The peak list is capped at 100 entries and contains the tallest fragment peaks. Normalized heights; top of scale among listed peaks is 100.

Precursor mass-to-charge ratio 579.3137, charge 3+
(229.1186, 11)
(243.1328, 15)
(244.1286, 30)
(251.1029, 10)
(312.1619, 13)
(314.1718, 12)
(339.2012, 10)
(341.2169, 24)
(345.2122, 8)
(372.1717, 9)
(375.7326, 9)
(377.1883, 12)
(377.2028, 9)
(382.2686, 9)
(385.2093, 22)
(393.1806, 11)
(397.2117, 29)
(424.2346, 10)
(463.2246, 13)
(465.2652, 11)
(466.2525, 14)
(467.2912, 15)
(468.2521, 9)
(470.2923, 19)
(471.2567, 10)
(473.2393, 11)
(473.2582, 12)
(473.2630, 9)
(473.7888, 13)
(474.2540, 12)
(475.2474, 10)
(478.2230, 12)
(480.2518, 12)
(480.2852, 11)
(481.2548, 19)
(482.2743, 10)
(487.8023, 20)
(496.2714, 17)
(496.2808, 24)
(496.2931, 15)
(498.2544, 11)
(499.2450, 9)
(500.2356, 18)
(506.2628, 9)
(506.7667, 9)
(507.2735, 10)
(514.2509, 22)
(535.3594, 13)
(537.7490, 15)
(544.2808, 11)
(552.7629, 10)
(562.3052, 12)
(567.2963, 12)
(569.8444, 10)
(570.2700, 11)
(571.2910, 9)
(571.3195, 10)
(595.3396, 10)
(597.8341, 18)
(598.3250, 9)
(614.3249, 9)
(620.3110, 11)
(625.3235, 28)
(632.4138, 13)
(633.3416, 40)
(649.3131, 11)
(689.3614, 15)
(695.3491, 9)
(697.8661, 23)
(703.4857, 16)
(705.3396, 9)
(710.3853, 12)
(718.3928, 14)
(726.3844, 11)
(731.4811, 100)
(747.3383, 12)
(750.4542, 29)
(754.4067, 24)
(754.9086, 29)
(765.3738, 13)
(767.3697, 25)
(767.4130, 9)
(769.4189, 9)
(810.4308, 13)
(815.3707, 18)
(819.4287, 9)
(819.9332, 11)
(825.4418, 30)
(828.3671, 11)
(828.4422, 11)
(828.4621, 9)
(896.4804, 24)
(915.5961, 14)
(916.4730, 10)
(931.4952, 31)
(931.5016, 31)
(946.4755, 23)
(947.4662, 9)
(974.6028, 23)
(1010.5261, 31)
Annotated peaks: 345.2122 is y3 | 482.2743 is y4 | 825.4418 is y7 | 896.4804 is y8 | 1010.5261 is y9 | 562.3052 is y10(2+) | 597.8341 is y11(2+) | 633.3416 is y12(2+) | 697.8661 is y13(2+) | 754.4067 is y14(2+) | 229.1186 is b2 | 689.3614 is y13-NH3(2+) | 754.9086 is y14(2+) iso1
Matches:
#1 VELEAAINATEIHTPK | 99%
PTMs: none
Elemental formula: C76H126N20O26
Calculated monoisotopic mass: 1734.9152 Da
Error: +2.3 ppm
Bonds covered: 10 of 15
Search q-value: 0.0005
Protein: Malonyl CoA-acyl carrier protein transacylase (fabD, A0A5C6KSH2)
Organism: Phocaeicola dorei
Measured neutral mass: 1734.919 Da
Order taken from the database: V1-E2, T10-I12, T14-K16

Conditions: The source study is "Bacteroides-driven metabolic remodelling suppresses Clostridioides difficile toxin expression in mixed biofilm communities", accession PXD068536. Species of origin: Phocaeicola dorei CL02T00C15. Experimental condition: strain: CL02T00C15; medium: SAB+ broth. The proteins were cleaved with trypsin. Instrument used: timsTOF Pro.